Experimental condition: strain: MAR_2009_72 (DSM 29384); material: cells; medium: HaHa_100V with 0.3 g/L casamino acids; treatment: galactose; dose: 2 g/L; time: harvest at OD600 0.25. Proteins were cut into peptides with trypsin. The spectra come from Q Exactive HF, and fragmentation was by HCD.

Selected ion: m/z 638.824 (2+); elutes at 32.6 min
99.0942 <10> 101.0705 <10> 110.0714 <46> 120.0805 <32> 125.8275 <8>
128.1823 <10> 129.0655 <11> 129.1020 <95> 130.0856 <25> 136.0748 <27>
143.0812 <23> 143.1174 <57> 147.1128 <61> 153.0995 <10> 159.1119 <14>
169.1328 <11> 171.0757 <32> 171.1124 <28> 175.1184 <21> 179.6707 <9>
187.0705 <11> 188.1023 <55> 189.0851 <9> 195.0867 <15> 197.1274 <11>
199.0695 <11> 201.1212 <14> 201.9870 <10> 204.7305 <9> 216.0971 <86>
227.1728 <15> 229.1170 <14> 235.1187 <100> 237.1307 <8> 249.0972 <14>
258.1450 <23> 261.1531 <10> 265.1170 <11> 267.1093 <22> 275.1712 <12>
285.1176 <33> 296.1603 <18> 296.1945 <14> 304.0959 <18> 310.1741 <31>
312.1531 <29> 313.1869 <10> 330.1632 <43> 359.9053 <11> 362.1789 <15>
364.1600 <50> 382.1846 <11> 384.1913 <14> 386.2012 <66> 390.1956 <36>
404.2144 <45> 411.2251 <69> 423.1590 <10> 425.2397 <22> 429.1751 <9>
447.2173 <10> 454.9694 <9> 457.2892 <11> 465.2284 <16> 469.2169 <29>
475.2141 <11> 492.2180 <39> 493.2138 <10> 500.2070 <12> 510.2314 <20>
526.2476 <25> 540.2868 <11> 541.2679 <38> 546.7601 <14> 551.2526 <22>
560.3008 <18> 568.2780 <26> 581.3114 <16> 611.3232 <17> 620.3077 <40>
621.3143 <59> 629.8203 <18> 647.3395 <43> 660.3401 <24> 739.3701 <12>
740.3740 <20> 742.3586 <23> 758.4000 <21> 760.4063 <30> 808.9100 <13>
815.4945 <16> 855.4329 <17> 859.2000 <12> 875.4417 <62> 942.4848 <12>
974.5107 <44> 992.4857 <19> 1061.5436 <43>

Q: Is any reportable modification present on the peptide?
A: Negative.

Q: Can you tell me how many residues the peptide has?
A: 12 residues in total.

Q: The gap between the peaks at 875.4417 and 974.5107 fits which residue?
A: The difference is 99.0690, which corresponds to valine (V), residue mass 99.0684.

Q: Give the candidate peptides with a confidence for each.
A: NTSVDISAVNEK - almost certain, 99%

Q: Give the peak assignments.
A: 129.1020 = y1-H2O; 216.0971 = b2; 875.4417 = y8; 147.1128 = y1; 188.1023 = a2; 974.5107 = y9; 1061.5436 = y10; 647.3395 = y6; 390.1956 = y3; 285.1176 = b3-H2O; 130.0856 = y1-NH3; 258.1450 = y2-H2O; 629.8203 = precursor-H2O^2; 560.3008 = y5; 199.0695 = b2-NH3

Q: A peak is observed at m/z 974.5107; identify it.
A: The peak at m/z 974.5107 is y9: the last 9 residues (VDISAVNEK), charge 1+.